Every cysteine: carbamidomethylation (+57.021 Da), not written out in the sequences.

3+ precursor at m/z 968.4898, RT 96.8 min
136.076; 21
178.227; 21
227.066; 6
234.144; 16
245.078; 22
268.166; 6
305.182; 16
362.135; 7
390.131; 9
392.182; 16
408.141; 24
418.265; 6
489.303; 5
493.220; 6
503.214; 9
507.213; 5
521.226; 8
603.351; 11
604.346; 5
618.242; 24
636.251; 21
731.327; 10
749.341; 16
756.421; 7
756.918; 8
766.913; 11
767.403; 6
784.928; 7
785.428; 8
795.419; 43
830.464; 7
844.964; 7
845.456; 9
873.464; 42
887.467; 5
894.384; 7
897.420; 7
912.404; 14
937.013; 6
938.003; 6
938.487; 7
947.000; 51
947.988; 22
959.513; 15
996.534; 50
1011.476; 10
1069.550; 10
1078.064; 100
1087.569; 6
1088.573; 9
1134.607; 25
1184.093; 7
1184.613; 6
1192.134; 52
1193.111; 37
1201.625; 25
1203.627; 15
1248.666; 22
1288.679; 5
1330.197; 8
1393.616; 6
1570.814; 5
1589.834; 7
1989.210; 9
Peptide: not identified

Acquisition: The peptides result from digestion with trypsin. MS2 spectra: HCD, acquired on Orbitrap Fusion Lumos.